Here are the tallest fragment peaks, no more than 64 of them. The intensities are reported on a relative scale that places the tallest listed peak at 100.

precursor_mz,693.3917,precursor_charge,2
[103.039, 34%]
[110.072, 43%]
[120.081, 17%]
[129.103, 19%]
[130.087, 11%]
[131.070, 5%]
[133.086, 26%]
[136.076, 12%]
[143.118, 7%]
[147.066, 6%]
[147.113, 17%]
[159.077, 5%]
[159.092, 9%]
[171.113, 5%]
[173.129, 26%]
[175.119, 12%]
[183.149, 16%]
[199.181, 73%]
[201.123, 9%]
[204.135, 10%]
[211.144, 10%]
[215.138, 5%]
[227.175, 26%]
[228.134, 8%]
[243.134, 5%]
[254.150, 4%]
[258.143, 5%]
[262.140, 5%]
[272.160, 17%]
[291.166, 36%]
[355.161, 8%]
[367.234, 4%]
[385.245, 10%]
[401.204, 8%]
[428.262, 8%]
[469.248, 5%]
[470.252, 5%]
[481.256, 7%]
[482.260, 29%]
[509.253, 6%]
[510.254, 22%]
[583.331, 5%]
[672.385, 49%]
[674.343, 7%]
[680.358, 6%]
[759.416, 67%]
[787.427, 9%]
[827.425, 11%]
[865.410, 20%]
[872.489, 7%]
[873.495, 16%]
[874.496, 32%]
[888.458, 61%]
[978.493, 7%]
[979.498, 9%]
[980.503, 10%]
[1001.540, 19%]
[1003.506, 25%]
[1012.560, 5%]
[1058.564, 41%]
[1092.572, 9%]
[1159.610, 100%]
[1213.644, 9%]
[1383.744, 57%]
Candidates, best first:
1. LITGLESPFGPVR (99%)
Mods: none
Share of listed intensity explained: 46%
Backbone bonds with an ion: 8 of 12
From protein: Trypanothione synthetase, putative (30M24.395, Q586P2)
Organism: Trypanosoma brucei
Precursor neutral mass: 1384.769 Da
Peaks accounted for:
[103.039, 34%] (?)
[110.072, 43%] (?)
[120.081, 17%] (F immonium)
[129.103, 19%] (?)
[130.087, 11%] (?)
[131.070, 5%] (?)
[133.086, 26%] (?)
[136.076, 12%] (?)
[143.118, 7%] (int GL-CO)
[147.066, 6%] (?)
[147.113, 17%] (?)
[159.077, 5%] (int TG)
[159.092, 9%] (?)
[171.113, 5%] (int GL)
[173.129, 26%] (?)
[175.119, 12%] (y1)
[183.149, 16%] (?)
[199.181, 73%] (a2)
[201.123, 9%] (?)
[204.135, 10%] (?)
[211.144, 10%] (?)
[215.138, 5%] (int IT)
[227.175, 26%] (b2)
[228.134, 8%] (?)
[243.134, 5%] (int LE)
[254.150, 4%] (int GPV)
[258.143, 5%] (?)
[262.140, 5%] (?)
[272.160, 17%] (int ITG)
[291.166, 36%] (?)
[355.161, 8%] (?)
[367.234, 4%] (b4-H2O)
[385.245, 10%] (b4)
[401.204, 8%] (int TGLE)
[428.262, 8%] (y4)
[469.248, 5%] (?)
[470.252, 5%] (?)
[481.256, 7%] (?)
[482.260, 29%] (?)
[509.253, 6%] (?)
[510.254, 22%] (?)
[583.331, 5%] (?)
[672.385, 49%] (y6)
[674.343, 7%] (?)
[680.358, 6%] (?)
[759.416, 67%] (y7)
[787.427, 9%] (?)
[827.425, 11%] (?)
[865.410, 20%] (?)
[872.489, 7%] (?)
[873.495, 16%] (?)
[874.496, 32%] (?)
[888.458, 61%] (y8)
[978.493, 7%] (?)
[979.498, 9%] (?)
[980.503, 10%] (?)
[1001.540, 19%] (y9)
[1003.506, 25%] (?)
[1012.560, 5%] (?)
[1058.564, 41%] (y10)
[1092.572, 9%] (?)
[1159.610, 100%] (y11)
[1213.644, 9%] (?)
[1383.744, 57%] (?)

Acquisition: Biological source: Trypanosoma brucei. Experimental condition: material: cells; time: bloodstream form. Digest: trypsin. The instrument was Q Exactive. The peak lists were processed by MaxQuant, which moves fragments of known charge to their 1+ m/z.